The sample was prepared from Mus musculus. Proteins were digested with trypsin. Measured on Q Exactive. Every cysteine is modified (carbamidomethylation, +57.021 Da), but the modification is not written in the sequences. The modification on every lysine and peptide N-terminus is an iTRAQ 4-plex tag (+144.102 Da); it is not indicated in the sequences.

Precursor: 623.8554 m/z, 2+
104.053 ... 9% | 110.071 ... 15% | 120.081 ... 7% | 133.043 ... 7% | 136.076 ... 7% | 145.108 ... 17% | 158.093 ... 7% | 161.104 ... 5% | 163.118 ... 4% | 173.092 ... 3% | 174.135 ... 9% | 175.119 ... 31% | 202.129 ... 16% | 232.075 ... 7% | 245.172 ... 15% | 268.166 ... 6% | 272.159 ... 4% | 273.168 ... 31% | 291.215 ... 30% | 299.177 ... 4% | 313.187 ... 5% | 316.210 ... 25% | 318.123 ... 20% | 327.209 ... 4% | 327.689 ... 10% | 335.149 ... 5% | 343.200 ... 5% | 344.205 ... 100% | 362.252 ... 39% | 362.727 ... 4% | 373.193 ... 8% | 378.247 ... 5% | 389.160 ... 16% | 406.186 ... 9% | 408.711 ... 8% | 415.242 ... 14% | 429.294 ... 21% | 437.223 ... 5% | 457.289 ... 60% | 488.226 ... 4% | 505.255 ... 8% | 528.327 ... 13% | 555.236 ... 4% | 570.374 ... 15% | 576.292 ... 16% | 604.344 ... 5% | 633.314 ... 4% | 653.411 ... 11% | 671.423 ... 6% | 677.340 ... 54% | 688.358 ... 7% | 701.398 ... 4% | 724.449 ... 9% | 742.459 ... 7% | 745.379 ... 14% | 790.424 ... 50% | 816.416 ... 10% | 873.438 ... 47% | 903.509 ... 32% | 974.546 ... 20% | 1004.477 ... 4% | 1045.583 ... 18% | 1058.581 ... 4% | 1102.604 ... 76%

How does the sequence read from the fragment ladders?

Precursor (2+) at m/z 623.8554: neutral mass 1245.696 Da.

From the C-terminus, the y series, with water plus one proton (19.018) as its origin:
y1 175.119: +156.101 = R
y2 335.149: +160.030 = C(+57.02)
y3 406.186: +71.037 = A
y4 505.255: +99.069 = V
y5 576.292: +71.037 = A
y6 677.340: +101.048 = T
y7 790.424: +113.084 = L/I
y8 903.509: +113.085 = L/I
y9 974.546: +71.037 = A
y10 1045.583: +71.037 = A
Remaining mass between the last y ion and MH+: 201.12 = G with the terminal +144.10

Series: b; read from: N-terminus; start: a proton (1.007):
b1 202.129: +201.122 = G with the terminal +144.10
b2 273.168: +71.039 = A
b3 344.205: +71.037 = A
b4 457.289: +113.084 = L/I
b5 570.374: +113.085 = L/I
b6 671.423: +101.049 = T
b7 742.459: +71.036 = A

Peptide match GAALITAVACR; calc. mass 1245.699 Da. Telling L from I takes more than these masses.

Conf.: 99%
Ion assignments:
- 133.043: Imm-C(cam)
- 145.108: cleaved tag
- 158.093: y1-17
- 173.092: TA internal
- 174.135: a1
- 175.119: y1
- 202.129: b1
- 232.075: AC internal
- 245.172: a2
- 272.159: TAV internal
- 273.168: b2
- 316.210: a3
- 318.123: y2-17
- 335.149: y2
- 343.200: TAVA internal
- 344.205: b3
- 389.160: y3-17
- 406.186: y3
- 429.294: a4
- 457.289: b4
- 488.226: y4-17
- 505.255: y4
- 570.374: b5
- 576.292: y5
- 653.411: b6-18
- 671.423: b6
- 677.340: y6
- 724.449: b7-18
- 742.459: b7
- 790.424: y7
- 903.509: y8
- 974.546: y9
- 1045.583: y10